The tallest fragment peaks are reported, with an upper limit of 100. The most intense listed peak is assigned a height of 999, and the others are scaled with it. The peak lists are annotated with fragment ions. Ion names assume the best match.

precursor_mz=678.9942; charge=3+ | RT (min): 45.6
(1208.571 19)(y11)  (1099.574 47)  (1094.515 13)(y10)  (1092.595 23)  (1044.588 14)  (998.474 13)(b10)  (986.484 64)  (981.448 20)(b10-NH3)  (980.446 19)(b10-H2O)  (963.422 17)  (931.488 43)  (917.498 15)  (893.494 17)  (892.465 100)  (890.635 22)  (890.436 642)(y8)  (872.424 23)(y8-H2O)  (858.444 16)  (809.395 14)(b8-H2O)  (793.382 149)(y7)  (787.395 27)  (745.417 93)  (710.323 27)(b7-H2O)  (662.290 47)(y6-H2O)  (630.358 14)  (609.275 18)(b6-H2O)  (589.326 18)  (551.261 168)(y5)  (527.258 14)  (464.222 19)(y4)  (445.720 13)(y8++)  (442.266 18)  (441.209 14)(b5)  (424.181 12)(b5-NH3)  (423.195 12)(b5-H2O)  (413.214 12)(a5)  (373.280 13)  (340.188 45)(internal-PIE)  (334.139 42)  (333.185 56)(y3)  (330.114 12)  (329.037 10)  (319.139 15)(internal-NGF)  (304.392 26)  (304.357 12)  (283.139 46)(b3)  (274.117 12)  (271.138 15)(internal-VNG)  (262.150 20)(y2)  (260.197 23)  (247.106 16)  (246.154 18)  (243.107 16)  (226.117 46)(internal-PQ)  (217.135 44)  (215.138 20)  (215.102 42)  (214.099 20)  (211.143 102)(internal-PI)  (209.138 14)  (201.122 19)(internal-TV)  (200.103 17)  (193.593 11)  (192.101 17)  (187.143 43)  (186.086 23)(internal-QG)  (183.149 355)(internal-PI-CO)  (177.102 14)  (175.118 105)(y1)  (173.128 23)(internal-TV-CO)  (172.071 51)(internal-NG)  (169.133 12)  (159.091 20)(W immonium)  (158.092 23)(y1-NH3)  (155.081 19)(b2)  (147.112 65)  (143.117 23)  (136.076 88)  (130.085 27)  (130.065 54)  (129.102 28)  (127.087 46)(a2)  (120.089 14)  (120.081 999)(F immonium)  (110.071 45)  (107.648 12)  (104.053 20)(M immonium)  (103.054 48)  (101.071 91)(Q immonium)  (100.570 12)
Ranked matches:
1. GPQGTWTVNGFPIESMASR: 99%
Calculated monoisotopic mass: 2033.9629 Da | Backbone bonds with an ion: 13 of 18 | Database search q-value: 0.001 | Precursor neutral mass: 2033.961 Da

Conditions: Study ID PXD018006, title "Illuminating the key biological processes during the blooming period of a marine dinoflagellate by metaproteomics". Sampled organism(s): Prorocentrum donghaiense. Recorded for this sample: material: cells (field phytoplankton); setting: coastal sea, dinoflagellate bloom area; extract: tryptic peptides, high-pH reversed-phase fraction. For digestion, trypsin was used. Instrument: Q Exactive HF, HCD.